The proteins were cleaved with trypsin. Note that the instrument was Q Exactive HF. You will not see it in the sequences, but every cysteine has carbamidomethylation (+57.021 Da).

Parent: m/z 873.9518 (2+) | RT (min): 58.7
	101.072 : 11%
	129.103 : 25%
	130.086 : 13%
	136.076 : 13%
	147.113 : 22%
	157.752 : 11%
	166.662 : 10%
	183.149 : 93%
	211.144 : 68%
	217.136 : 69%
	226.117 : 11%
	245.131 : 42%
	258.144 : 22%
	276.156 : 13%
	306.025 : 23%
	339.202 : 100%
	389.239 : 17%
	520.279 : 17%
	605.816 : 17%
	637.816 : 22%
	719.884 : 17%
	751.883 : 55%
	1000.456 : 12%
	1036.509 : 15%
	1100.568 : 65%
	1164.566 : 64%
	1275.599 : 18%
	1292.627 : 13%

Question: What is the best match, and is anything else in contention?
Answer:
#1 MLPLQGAQM[+15.9949]LQMLEK 98%

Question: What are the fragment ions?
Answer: y1 +K = 147.11; y2 +E = 276.16; y3 +L = 389.24; y4 +M = 520.28; y8 = 1036.51; y10 +GA = 1164.57; y11 +Q = 1292.63; y13(2+) +PL = 751.88; b2 +ML = 245.13; y1-H2O = 129.10; y1-NH3 = 130.09; y2-H2O = 258.14; y10-CH4SO = 1100.57; y11-NH3 = 1275.60; y11-H2O(2+) = 637.82; y13-CH4SO(2+) = 719.88; a2 = 217.14; int. LP-CO = 183.15; int. LP = 211.14; int. PLQ = 339.20; imm Q = 101.07

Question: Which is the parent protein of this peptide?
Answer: Glycine N-acyltransferase (GLYAT, Q6IB77), residues 2 to 16.